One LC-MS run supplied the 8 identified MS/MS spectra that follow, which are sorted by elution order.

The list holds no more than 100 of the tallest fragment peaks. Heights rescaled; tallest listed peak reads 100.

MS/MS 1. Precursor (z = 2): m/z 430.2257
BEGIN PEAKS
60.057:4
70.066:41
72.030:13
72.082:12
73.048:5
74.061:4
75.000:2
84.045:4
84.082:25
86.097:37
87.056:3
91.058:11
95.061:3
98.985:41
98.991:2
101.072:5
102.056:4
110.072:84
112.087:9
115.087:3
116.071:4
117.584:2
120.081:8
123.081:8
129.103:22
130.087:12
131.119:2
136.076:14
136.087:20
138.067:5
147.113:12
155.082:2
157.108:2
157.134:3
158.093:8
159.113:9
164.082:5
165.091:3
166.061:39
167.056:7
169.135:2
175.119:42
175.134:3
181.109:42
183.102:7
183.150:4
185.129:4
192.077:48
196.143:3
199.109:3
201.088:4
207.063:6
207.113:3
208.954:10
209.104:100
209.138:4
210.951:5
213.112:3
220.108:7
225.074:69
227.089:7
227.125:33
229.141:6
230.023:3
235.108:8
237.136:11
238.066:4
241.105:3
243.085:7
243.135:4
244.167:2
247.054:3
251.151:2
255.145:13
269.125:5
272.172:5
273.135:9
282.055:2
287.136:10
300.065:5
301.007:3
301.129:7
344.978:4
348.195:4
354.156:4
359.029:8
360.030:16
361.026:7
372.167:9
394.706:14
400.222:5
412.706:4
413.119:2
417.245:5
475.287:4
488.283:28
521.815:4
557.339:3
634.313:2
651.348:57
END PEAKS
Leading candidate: AHYALER
Conf.: 98%
Modifications: none
Precursor error: +2.4 ppm
Share of listed intensity explained: 40%
Backbone bonds with an ion: 5 of 6
Protein: Ribosomal silencing factor RsfS (rsfS, A0A0K2G977)
Assigned peaks: 175.12 is y1 | 417.25 is y3 | 488.28 is y4 | 651.35 is y5 | 394.71 is y6²⁺ | 209.10 is b2 | 372.17 is b3 | 157.11 is y1-H2O | 158.09 is y1-NH3 | 287.14 is y2-NH3 | 400.22 is y3-NH3 | 354.16 is b3-H2O | 181.11 is a2 | 348.20 is int. YAL | 84.05 is imm(E-H2O) | 86.10 is imm(L/I) | 102.06 is imm(E) | 110.07 is imm(H) | 112.09 is imm(R-NH3) | 136.08 is imm(Y)

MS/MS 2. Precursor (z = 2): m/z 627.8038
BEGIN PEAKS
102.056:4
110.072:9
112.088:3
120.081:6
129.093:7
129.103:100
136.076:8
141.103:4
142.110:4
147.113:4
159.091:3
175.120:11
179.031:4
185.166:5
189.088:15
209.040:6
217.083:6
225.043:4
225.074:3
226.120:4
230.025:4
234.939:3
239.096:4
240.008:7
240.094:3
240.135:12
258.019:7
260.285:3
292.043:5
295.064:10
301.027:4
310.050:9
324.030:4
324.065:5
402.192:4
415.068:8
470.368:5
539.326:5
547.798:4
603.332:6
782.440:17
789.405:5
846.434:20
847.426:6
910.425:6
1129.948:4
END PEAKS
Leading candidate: SEKGWM[Oxidation]VM[Oxidation]VR
Conf.: 90%
Modifications: oxidation on M6 and oxidation on M8
Precursor error: +2.7 ppm
Share of listed intensity explained: 22%
Backbone bonds with an ion: 4 of 9
Assigned peaks: 175.12 is y1 | 910.43 is y7 | 217.08 is b2 | 402.19 is b4 | 603.33 is y5-CH4SO | 789.41 is y6-CH4SO | 846.43 is y7-CH4SO | 189.09 is a2 | 102.06 is imm(E) | 112.09 is imm(R-NH3) | 159.09 is imm(W)

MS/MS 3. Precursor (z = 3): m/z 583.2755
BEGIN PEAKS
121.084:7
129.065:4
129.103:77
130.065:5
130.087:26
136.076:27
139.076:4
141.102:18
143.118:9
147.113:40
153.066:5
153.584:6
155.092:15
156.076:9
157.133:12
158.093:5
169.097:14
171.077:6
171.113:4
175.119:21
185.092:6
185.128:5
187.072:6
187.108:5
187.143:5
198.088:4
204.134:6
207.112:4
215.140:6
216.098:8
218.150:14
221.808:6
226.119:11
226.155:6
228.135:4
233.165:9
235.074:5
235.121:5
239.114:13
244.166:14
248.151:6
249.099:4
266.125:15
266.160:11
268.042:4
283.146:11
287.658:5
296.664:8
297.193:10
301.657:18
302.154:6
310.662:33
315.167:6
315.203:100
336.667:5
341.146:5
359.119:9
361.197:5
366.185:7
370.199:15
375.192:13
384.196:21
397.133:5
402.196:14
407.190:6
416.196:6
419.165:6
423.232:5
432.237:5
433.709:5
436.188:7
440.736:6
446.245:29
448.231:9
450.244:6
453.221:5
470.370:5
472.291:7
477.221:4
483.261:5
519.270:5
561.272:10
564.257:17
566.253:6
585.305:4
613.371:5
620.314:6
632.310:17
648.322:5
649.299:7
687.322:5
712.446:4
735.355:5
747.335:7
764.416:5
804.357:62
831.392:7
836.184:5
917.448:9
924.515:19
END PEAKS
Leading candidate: HKPSSM[Oxidation]FLGDADMPAK
Conf.: 99%
Modifications: oxidation on M6
Precursor error: -1.3 ppm
Share of listed intensity explained: 42%
Backbone bonds with an ion: 11 of 15
Protein: Rieske iron-sulfur protein (NITMOv2_4519, A0A0K2GIW0)
Assigned peaks: 147.11 is y1 | 218.15 is y2 | 315.20 is y3 | 446.25 is y4 | 561.27 is y5 | 632.31 is y6 | 747.34 is y7 | 804.36 is y8 | 917.45 is y9 | 266.16 is b2 | 450.24 is b4 | 831.39 is b7 | 416.20 is b7²⁺ | 129.10 is y1-H2O | 130.09 is y1-NH3 | 297.19 is y3-H2O | 248.15 is b2-H2O | 432.24 is b4-H2O | 519.27 is b5-H2O | 620.31 is b6-CH4SO | 407.19 is b7-H2O²⁺ | 359.12 is int. GDAD

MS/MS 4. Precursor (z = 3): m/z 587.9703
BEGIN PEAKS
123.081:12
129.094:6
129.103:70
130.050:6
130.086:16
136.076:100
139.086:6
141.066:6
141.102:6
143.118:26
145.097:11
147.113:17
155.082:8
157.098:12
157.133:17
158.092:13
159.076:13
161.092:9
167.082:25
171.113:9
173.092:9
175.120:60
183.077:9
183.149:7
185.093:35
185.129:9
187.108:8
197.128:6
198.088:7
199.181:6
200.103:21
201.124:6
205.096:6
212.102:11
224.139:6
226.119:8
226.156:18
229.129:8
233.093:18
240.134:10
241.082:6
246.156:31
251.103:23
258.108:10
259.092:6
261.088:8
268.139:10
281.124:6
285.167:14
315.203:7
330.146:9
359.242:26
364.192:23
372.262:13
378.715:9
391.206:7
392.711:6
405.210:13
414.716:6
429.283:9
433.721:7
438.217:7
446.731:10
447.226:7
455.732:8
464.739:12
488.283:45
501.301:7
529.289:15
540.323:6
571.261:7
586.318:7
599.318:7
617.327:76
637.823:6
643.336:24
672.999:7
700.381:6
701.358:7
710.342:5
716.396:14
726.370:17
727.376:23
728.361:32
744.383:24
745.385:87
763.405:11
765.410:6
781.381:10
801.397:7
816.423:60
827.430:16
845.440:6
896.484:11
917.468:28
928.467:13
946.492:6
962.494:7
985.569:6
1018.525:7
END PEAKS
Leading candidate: QRLMGGTTTAQEEIAR
Conf.: 99%
Modifications: none
Precursor error: +2.9 ppm
Share of listed intensity explained: 53%
Backbone bonds with an ion: 13 of 15
Protein: OmpA-like domain-containing protein (NITMOv2_2507, A0A0K2GD97)
Assigned peaks: 175.12 is y1 | 246.16 is y2 | 359.24 is y3 | 488.28 is y4 | 617.33 is y5 | 745.39 is y6 | 816.42 is y7 | 917.47 is y8 | 1018.53 is y9 | 285.17 is b2 | 529.29 is b4 | 586.32 is b5 | 643.34 is b6 | 744.38 is b7 | 845.44 is b8 | 946.49 is b9 | 637.82 is b12²⁺ | 158.09 is y1-NH3 | 229.13 is y2-NH3 | 599.32 is y5-H2O | 727.38 is y6-H2O | 728.36 is y6-NH3 | 364.19 is y6-H2O²⁺ | 268.14 is b2-NH3 | 726.37 is b7-H2O | 827.43 is b8-H2O | 928.47 is b9-H2O | 464.74 is b9-H2O²⁺ | 501.30 is a4 | 141.07 is int. GT-H2O | 145.10 is int. TA-CO | 155.08 is int. TA-H2O | 157.13 is int. IA-CO | 159.08 is int. GT | 173.09 is int. TA | 185.13 is int. IA | 200.10 is int. AQ | 241.08 is int. EE-H2O | 258.11 is int. QE | 259.09 is int. EE

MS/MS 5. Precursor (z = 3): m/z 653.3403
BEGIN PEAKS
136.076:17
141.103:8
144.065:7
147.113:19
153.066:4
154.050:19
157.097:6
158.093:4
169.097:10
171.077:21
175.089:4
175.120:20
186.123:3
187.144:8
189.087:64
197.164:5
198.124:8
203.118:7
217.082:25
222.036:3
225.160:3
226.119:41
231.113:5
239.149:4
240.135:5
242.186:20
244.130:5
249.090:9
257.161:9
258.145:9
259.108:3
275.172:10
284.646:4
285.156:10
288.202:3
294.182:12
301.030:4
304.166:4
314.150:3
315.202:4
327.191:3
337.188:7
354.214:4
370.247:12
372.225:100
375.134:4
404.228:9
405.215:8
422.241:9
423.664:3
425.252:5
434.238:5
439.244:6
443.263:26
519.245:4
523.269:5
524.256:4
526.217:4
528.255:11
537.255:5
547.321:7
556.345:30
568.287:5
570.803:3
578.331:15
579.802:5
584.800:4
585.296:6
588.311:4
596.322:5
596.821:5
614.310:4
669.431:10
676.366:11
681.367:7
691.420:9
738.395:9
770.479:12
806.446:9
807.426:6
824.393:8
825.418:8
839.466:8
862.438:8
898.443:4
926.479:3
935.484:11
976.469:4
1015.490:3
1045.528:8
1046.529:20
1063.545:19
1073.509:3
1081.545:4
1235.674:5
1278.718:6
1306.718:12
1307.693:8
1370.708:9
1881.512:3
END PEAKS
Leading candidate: SEPANREIGSM[Oxidation]TILAPQK
Conf.: 90%
Modifications: oxidation on M11
Precursor error: +2.7 ppm
Share of listed intensity explained: 35%
Backbone bonds with an ion: 8 of 17
Protein: Probable cytosol aminopeptidase (pepA, A0A0K2G6Y2)
Assigned peaks: 147.11 is y1 | 275.17 is y2 | 372.23 is y3 | 443.26 is y4 | 556.35 is y5 | 669.43 is y6 | 770.48 is y7 | 217.08 is b2 | 257.16 is y2-H2O | 258.15 is y2-NH3 | 354.21 is y3-H2O | 425.25 is y4-H2O | 189.09 is a2 | 439.24 is int. PANR | 568.29 is int. PANRE | 681.37 is int. PANREI
Likely co-fragmented peptide: IKQEDIGVQFK (2+, m/z 652.87): 242.19 is b2 | 294.18 is y2 | 370.25 is b3 | 422.24 is y3 | 578.33 is y5 | 691.42 is y6 | 806.45 is y7 | 935.48 is y8 | 1063.55 is y9

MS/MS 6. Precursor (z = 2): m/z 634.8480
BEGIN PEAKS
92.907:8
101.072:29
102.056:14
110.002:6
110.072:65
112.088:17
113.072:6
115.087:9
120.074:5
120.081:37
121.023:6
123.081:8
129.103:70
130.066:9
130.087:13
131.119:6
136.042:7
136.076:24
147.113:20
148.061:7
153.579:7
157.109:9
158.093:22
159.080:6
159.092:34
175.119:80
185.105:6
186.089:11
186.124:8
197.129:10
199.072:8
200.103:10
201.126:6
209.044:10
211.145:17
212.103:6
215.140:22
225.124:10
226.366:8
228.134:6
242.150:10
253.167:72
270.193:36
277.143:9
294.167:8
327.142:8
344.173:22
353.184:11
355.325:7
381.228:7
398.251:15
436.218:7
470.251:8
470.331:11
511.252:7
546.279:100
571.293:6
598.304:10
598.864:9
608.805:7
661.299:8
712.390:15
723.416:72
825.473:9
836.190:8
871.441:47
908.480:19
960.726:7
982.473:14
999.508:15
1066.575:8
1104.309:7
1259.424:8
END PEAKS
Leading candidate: LRQPLDGQWR
Conf.: 99%
Modifications: none
Precursor error: +2.3 ppm
Share of listed intensity explained: 51%
Backbone bonds with an ion: 5 of 9
Protein: Ribosome maturation factor RimP (yhbC, A0A0K2GJ05)
Assigned peaks: 175.12 is y1 | 546.28 is y4 | 661.30 is y5 | 871.44 is y7 | 436.22 is y7²⁺ | 999.51 is y8 | 270.19 is b2 | 398.25 is b3 | 723.42 is b6 | 157.11 is y1-H2O | 158.09 is y1-NH3 | 344.17 is y2-NH3 | 982.47 is y8-NH3 | 253.17 is b2-NH3 | 381.23 is b3-NH3 | 186.09 is int. GQ | 211.15 is int. PL | 511.25 is int. PLDGQ | 101.07 is imm(Q) | 112.09 is imm(R-NH3) | 159.09 is imm(W)

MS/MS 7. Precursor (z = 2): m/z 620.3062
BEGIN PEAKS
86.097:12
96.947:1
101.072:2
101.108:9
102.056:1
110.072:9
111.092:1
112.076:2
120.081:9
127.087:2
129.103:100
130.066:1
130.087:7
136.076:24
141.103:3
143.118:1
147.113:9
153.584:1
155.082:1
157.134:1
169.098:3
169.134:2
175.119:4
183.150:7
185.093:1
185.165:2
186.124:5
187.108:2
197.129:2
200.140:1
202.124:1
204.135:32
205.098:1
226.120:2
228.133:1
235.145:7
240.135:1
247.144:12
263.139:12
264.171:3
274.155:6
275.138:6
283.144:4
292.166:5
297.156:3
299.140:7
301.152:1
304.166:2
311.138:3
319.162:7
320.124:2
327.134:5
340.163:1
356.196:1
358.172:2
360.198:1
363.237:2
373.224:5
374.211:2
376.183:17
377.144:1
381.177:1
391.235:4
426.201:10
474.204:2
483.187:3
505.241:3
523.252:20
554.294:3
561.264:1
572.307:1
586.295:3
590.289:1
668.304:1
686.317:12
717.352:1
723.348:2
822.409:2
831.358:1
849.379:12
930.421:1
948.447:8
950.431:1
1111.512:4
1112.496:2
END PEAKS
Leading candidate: KYVYYFGDGK
Conf.: 99%
Modifications: none
Precursor error: +0.5 ppm
Share of listed intensity explained: 78%
Backbone bonds with an ion: 9 of 9
Protein: Pyruvate, phosphate dikinase (ppdK, A0A0K2GF53)
Assigned peaks: 147.11 is y1 | 204.14 is y2 | 319.16 is y3 | 376.18 is y4 | 523.25 is y5 | 686.32 is y6 | 849.38 is y7 | 948.45 is y8 | 1111.51 is y9 | 292.17 is b2 | 391.24 is b3 | 554.29 is b4 | 129.10 is y1-H2O | 130.09 is y1-NH3 | 186.12 is y2-H2O | 187.11 is y2-NH3 | 301.15 is y3-H2O | 358.17 is y4-H2O | 505.24 is y5-H2O | 668.30 is y6-H2O | 274.16 is b2-H2O | 275.14 is b2-NH3 | 373.22 is b3-H2O | 374.21 is b3-NH3 | 101.11 is a1 | 264.17 is a2 | 363.24 is a3 | 205.10 is int. FG | 235.15 is int. YV-CO | 263.14 is int. YV | 283.14 is int. YF-CO | 299.14 is int. YY-CO | 311.14 is int. YF | 320.12 is int. FGD | 327.13 is int. YY | 377.14 is int. FGDG | 426.20 is int. YVY | 474.20 is int. YYF | 483.19 is int. YFGD | 120.08 is imm(F) | 136.08 is imm(Y)

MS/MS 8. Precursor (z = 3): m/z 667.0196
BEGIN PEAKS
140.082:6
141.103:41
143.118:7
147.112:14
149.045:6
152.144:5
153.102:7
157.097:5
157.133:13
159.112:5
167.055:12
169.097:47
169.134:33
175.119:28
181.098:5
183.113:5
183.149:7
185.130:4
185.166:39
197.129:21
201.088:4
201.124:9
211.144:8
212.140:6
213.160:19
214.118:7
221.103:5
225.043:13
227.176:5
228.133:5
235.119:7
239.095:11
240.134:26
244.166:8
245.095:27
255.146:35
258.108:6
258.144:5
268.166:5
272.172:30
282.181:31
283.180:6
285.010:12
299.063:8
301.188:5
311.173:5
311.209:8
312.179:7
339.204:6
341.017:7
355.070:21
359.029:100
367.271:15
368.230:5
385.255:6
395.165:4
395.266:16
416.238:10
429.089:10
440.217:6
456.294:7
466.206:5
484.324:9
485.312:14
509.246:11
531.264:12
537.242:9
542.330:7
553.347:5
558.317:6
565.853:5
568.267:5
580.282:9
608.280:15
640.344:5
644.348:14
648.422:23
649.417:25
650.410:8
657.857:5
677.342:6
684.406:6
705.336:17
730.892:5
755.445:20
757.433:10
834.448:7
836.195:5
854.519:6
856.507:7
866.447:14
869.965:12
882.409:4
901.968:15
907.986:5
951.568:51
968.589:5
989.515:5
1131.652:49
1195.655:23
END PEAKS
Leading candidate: VPAAAEQHPM[Oxidation]PVAAEVLRP
Conf.: 99%
Modifications: oxidation on M10
Precursor error: +0.6 ppm
Share of listed intensity explained: 32%
Backbone bonds with an ion: 12 of 18
Protein: NADH-quinone oxidoreductase, membrane subunit M (nuoM, A0A0K2G7P2)
Assigned peaks: 272.17 is y2 | 385.26 is y3 | 484.32 is y4 | 684.41 is y6 | 755.45 is y7 | 854.52 is y8 | 951.57 is y9 | 1195.66 is y11 | 730.89 is y13²⁺ | 866.45 is y16²⁺ | 901.97 is y17²⁺ | 197.13 is b2 | 268.17 is b3 | 339.20 is b4 | 255.15 is y2-NH3 | 368.23 is y3-NH3 | 1131.65 is y11-CH4SO | 657.86 is y12-H2O²⁺ | 834.45 is y16-CH4SO²⁺ | 869.97 is y17-CH4SO²⁺ | 169.13 is a2 | 311.21 is a4 | 214.12 is int. AAA | 240.13 is int. PAA | 311.17 is int. PAAA | 440.22 is int. PAAAE | 466.21 is int. AEQH

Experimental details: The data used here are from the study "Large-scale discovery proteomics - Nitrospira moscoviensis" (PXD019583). Source species: Nitrospira moscoviensis. Recorded for this sample: strain: M-1; genome: NZ_CP011801.1; material: cells; medium: NOB mineral salts medium with nitrite; setting: membrane bioreactor, steady state; extract: membrane protein fraction (DDM solubilised). Peptides were generated by digestion with trypsin. The mass spectrometer was Q Exactive.